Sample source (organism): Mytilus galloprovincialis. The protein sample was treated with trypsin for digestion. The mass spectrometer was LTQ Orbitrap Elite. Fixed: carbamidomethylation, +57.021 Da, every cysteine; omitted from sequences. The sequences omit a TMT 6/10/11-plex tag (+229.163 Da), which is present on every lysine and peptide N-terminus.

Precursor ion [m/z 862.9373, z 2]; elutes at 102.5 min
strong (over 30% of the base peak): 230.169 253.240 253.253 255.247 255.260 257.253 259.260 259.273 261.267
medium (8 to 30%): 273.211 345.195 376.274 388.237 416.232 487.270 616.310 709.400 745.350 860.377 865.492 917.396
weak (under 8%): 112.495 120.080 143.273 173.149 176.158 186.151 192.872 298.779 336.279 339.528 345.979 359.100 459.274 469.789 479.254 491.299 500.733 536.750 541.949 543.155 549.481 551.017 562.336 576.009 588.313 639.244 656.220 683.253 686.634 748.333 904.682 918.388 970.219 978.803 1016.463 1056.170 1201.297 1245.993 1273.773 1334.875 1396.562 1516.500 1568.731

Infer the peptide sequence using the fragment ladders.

Taking the precursor at m/z 862.9373 with its charge of 2+, we get a neutral mass of 1723.860 Da.

y series from the C-terminal end, starting value H2O + H+ (19.018):
y1 376.274: +357.256 = K(+229.16)
y2 491.299: +115.025 = D
y3 562.336: +71.037 = A
y4 709.400: +147.064 = F
y(n) 865.492: +156.092 = maybe R, or G + V; order not shown
Subtracting the last y ion from MH+: 859.38 = residues not identified by this step

The b series goes from the N-terminus, and its starting value is a proton (1.007):
b1 345.195: +344.188 = D with the terminal +229.16
b2 416.232: +71.037 = A
b3 487.270: +71.038 = A
b4 616.310: +129.040 = E
b5 745.350: +129.040 = E
b6 860.377: +115.027 = maybe D
b7 917.396: +57.019 = G
b8 1016.463: +99.067 = V

These steps get as far as DAAEE[115.027]GVFADK, leaving the gaps open.

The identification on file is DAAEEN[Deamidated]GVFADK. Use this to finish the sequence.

115.027 = N[Deamidated] (calculated 115.027)
Its calculated mass is 1723.867 Da, and the precursor gives 1723.860.

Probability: 0.99
Fragment ions: 376.274 y(1), 491.299 y(2), 562.336 y(3), 709.400 y(4), 865.492 y(6), 345.195 b(1), 416.232 b(2), 487.270 b(3), 616.310 b(4), 745.350 b(5), 860.377 b(6), 917.396 b(7), 1016.463 b(8), 388.237 a(2), 459.274 a(3), 588.313 a(4), 120.080 imm(F), 230.169 intact tag